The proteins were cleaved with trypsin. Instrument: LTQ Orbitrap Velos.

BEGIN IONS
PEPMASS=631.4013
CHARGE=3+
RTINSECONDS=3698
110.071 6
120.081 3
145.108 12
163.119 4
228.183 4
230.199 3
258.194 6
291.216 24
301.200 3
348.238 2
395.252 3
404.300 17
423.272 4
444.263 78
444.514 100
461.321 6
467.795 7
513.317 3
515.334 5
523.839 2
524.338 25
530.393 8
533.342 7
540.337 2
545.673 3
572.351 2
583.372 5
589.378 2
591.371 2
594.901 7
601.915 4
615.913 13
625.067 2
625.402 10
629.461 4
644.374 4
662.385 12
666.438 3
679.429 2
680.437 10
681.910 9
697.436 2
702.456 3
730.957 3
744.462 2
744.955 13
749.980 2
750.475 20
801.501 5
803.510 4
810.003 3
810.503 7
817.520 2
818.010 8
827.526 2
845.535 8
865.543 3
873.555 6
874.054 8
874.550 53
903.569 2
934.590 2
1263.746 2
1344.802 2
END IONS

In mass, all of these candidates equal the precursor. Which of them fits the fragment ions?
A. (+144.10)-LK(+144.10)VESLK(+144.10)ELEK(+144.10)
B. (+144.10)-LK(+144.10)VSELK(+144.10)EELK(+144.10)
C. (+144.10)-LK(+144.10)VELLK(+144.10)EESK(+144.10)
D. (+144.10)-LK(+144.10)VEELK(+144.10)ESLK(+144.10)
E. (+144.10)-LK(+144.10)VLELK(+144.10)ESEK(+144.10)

B, (+144.10)-LK(+144.10)VSELK(+144.10)EELK(+144.10).

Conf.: high, 99%
Fragment assignments:
m/z 291.216: y1
m/z 404.300: y2
m/z 533.342: y3
m/z 662.385: y4
m/z 934.590: y5
m/z 467.795: y5^2
m/z 524.338: y6^2
m/z 1263.746: y8
m/z 681.910: y9^2
m/z 818.010: y10^2
m/z 545.673: y10^3
m/z 258.194: b1
m/z 530.393: b2
m/z 629.461: b3
m/z 845.535: b5
m/z 423.272: b5^2
m/z 615.913: b7^2
m/z 680.437: b8^2
m/z 744.955: b9^2
m/z 801.501: b10^2
m/z 515.334: y3-H2O
m/z 644.374: y4-H2O
m/z 1344.802: y9-H2O
m/z 827.526: b5-H2O
m/z 230.199: a1
m/z 625.402: p-H2O^3
m/z 145.108: whole tag